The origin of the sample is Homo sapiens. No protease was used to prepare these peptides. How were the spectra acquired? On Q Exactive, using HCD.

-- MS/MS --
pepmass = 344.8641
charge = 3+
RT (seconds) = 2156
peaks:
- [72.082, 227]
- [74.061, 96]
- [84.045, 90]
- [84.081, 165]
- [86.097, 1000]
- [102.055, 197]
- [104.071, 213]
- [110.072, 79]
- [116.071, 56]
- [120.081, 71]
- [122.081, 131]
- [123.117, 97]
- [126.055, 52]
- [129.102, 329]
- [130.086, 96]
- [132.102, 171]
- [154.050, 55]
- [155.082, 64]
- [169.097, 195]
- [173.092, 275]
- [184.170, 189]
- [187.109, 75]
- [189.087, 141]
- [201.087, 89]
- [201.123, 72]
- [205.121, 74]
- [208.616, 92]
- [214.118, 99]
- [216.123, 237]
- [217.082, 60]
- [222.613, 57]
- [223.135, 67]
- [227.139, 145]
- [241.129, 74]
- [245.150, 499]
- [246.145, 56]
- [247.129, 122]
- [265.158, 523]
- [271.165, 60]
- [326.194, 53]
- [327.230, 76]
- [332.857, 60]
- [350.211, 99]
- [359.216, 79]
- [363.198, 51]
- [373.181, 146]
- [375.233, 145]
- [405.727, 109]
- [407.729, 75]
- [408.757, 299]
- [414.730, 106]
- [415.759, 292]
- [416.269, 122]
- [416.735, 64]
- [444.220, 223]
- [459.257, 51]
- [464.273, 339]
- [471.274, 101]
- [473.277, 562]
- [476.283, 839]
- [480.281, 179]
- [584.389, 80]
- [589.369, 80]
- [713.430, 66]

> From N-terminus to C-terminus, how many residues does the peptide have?
9 amino acid residues.

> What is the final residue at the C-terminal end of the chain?
Leucine or isoleucine, written L/I.

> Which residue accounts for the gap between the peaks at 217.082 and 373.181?
The interval measures 156.099 and matches arginine (R), residue mass 156.101.

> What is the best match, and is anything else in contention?
SERALTRSL
Match confidence: 0.99

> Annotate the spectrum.
132.102 [y1]; 375.233 [y3]; 476.283 [y4]; 589.369 [y5]; 408.757 [y7^2]; 473.277 [y8^2]; 217.082 [b2]; 373.181 [b3]; 444.220 [b4]; 222.613 [b4^2]; 407.729 [b7^2]; 201.123 [y2-H2O]; 459.257 [y4-NH3]; 464.273 [y8-H2O^2]; 189.087 [a2]; 74.061 [Imm-T]; 84.045 [Imm-E-H2O]; 86.097 [Imm-L/I]; 102.055 [Imm-E]

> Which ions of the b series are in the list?
b2, b3, b4 and b7.

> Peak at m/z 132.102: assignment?
m/z: 132.102 | Ion: y1 | Description: the last residue (L), charge 1+